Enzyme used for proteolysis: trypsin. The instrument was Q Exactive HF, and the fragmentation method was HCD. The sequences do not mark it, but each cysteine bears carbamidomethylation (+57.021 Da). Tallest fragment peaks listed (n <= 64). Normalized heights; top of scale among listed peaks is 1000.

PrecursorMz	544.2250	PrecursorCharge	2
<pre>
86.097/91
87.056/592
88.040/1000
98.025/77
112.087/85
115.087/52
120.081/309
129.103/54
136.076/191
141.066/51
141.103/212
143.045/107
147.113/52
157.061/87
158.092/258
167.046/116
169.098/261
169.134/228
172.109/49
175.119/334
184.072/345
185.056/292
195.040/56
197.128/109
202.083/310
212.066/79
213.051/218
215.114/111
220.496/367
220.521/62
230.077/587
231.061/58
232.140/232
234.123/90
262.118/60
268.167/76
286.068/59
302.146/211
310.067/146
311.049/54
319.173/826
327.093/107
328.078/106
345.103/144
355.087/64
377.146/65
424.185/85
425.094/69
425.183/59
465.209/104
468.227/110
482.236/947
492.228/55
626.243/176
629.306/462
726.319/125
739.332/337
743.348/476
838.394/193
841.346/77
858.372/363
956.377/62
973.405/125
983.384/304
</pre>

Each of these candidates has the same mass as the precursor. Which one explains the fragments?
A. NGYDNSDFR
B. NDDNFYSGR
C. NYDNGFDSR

Answer: B
Match counts for b and y ions: 2 for A, 10 for B and 2 for C.

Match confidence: 0.99
Fragment assignments:
  175.119 y(1)
  232.140 y(2)
  319.173 y(3)
  482.236 y(4)
  629.306 y(5)
  743.348 y(6)
  858.372 y(7)
  973.405 y(8)
  230.077 b(2)
  345.103 b(3)
  158.092 y(1)-NH3
  215.114 y(2)-NH3
  302.146 y(3)-NH3
  465.209 y(4)-NH3
  726.319 y(6)-NH3
  841.346 y(7)-NH3
  956.377 y(8)-NH3
  212.066 b(2)-H2O
  213.051 b(2)-NH3
  327.093 b(3)-H2O
  328.078 b(3)-NH3
  87.056 a(1)
  202.083 a(2)
  231.061 int DD
  234.123 int NF-CO
  262.118 int NF
  377.146 int DNF
  425.183 int NFY
  88.040 D immonium
  112.087 R-NH3 immonium
  120.081 F immonium
  136.076 Y immonium